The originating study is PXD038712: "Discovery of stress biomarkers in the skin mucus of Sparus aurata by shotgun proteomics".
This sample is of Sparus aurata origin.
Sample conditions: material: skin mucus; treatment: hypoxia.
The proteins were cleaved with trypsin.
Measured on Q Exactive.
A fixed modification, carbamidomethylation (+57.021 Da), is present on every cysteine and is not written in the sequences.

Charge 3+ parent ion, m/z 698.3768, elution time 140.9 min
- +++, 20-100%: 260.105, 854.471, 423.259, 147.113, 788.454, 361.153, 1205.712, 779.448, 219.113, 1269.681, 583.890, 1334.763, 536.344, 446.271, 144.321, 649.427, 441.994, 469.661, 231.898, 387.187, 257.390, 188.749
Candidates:
  GDLTMQIEGLKEELIYLK, 90%
Monoisotopic mass: 2092.1126 Da
Precursor mass error: -1.9 ppm
Share of listed intensity explained: 56%
Bonds covered: 8 of 17
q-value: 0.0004
From protein: Keratin, type I cytoskeletal 13-like (LOC115575999, A0A671WD09)
Protein's organism: Sparus aurata
Fragment annotation: 147.113 = y1, 423.259 = y3, 536.344 = y4, 649.427 = y5, 1205.712 = y10, 1334.763 = y11, 788.454 = y13²⁺, 387.187 = b4, 779.448 = y13-H2O²⁺, 260.105 = internal-MQ, 361.153 = internal-TMQ